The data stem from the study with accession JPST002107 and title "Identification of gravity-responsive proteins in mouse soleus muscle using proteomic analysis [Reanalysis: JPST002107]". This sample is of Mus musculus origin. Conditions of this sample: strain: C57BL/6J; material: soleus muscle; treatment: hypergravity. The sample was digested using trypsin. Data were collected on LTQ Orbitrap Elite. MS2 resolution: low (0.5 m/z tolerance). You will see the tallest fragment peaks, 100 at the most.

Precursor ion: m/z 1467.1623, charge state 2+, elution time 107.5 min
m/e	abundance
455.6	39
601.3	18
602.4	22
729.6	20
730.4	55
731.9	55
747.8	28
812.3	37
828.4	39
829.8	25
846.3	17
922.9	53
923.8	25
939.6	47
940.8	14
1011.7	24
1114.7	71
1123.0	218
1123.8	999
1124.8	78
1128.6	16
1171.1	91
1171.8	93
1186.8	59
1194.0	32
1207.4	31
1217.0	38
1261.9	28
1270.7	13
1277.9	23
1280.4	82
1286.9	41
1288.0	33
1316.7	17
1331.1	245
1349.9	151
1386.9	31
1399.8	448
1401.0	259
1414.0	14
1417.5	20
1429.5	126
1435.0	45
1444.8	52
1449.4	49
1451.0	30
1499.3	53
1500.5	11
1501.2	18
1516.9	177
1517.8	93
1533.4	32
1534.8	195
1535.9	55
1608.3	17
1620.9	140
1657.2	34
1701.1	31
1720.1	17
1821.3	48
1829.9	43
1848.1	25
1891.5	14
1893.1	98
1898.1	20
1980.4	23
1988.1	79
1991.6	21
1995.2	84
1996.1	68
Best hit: C[Carbamidomethyl]C[Carbamidomethyl]AEAN[Ammonia-loss]PPAC[Carbamidomethyl]YGTVLAEFQPLVEEPK, probability 0.75
Fragment annotation: 939.6 is y8 | 940.8 is y8 isotope | 1114.7 is b10 | 1123.0 is y20^2 | 1171.8 is y21^2 | 1207.4 is y22^2 | 1277.9 is b11 | 1286.9 is y11 | 1288.0 is y11 isotope | 1316.7 is b12-18 | 1399.8 is y12 | 1401.0 is y12 isotope | 1516.9 is b14-18 | 1534.8 is b14 | 1535.9 is b14 isotope | 1657.2 is y15 | 1829.9 is b17-18 | 1848.1 is b17 | 1995.2 is b18 | 1996.1 is b18 isotope